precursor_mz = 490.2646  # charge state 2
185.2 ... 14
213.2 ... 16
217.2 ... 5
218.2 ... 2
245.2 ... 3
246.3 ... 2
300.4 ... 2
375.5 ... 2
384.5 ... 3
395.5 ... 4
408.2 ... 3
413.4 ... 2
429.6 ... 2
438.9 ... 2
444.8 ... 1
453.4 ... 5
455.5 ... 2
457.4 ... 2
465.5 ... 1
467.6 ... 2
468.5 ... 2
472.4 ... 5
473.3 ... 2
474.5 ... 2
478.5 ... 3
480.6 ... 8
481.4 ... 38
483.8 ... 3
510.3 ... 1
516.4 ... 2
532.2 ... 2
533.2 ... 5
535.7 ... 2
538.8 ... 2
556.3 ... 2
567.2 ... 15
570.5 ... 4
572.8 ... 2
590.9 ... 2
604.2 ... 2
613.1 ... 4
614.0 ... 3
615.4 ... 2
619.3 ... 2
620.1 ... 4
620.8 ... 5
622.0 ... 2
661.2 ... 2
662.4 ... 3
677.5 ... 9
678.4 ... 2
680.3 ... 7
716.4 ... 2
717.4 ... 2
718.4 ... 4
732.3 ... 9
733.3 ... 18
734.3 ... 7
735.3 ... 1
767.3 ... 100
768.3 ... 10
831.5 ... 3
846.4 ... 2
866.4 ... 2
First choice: LVSINYDR
Confidence: confident
Mods: none
Formula: C43H70N12O14
Monoisotopic mass: 978.5134 Da
Precursor error: +1.2 ppm
Matched intensity: 52%
Cleavages seen: 3 of 7
From protein: Small ribosomal subunit protein bS16m (BEMITA_LOCUS11139, A0A9P0AIN7)
Protein's organism: Bemisia tabaci
Observed mass: 978.515 Da
Annotation: y4 567.2, y5 680.3, y6 767.3, b2 213.2, a2 185.2, parent-H2O 2+ 481.4, y6 isotope 768.3

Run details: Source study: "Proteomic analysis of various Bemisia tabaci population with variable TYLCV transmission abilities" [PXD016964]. Organism: Bemisia tabaci. The sample: material: whole adult insects; medium: cotton seedlings. Protease: trypsin. Acquisition instrument: LTQ Orbitrap Velos. MS2 resolution: low (0.5 m/z tolerance).